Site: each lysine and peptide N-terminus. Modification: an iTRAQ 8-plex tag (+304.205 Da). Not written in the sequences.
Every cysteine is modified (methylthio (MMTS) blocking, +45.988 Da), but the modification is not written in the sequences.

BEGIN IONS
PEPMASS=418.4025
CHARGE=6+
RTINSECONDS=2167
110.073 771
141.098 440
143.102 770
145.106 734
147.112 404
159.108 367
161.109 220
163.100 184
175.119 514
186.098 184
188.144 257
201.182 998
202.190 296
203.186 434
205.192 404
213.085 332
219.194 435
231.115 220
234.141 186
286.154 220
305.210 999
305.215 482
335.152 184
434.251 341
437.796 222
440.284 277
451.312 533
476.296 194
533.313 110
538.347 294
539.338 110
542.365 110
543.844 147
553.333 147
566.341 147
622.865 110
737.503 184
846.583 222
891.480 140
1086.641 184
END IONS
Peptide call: KHPDASVNFSEFSK (prob. 0.75); or KHPDSSVNFAEFSK (prob. 0.10)
Observed mass: 2504.371 Da
Ion assignments under the best match: 110.073 = Imm-H | 305.210 = tag ion | 437.796 = b2++ | 451.312 = y1 | 538.347 = y2 | 622.865 = b6++ | 737.503 = b1 | 846.583 = a2 | 1086.641 = b4

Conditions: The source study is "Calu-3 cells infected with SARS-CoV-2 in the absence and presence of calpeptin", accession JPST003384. Sampled organism(s): Homo sapiens. Experimental condition: strain: Calu-3; material: cells. Peptides were produced with trypsin as the protease. Acquisition instrument: TripleTOF 5600.